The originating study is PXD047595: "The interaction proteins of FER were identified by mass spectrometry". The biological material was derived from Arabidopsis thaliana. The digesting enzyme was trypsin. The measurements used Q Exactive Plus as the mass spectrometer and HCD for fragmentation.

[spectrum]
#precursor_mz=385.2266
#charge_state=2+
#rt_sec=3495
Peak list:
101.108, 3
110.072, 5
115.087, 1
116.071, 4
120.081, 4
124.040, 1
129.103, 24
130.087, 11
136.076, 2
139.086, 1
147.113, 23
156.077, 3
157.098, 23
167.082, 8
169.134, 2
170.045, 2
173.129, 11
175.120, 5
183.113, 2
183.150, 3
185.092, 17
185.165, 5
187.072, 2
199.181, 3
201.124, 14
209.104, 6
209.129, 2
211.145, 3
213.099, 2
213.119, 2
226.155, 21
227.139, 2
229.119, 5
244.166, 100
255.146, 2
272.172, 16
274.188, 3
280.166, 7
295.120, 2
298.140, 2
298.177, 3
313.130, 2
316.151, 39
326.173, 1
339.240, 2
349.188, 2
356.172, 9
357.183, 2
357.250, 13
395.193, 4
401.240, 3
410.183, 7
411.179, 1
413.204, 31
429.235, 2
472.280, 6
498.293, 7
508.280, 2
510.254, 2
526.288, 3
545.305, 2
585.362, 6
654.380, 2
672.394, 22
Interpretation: PSLDLPK
Posterior probability: 0.99
Modified residues: none
Monoisotopic mass: 768.4382 Da
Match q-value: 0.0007
Species: Arabidopsis thaliana
Neutral mass: 768.439 Da
Peak assignments: immonium K at 101.108; y_1-H2O at 129.103; y_1-NH3 at 130.087; y_1 at 147.113; a_2 at 157.098; b_2-H2O at 167.082; int SL-CO at 173.129; int SL-H2O at 183.113; int LP-CO at 183.150; b_2 at 185.092; int SL at 201.124; int LP at 211.145; y_2-H2O at 226.155; y_2-NH3 at 227.139; int LD at 229.119; y_2 at 244.166; b_3-H2O at 280.166; int SLD-H2O at 298.140; b_3 at 298.177; int SLD at 316.151; int DLP at 326.173; y_3-H2O at 339.240; y_3 at 357.250; b_4-H2O at 395.193; b_4 at 413.204; int SLDL at 429.235; y_4 at 472.280; a_5 at 498.293; b_5-H2O at 508.280; b_5 at 526.288; y_5 at 585.362; y_6-H2O at 654.380; y_6 at 672.394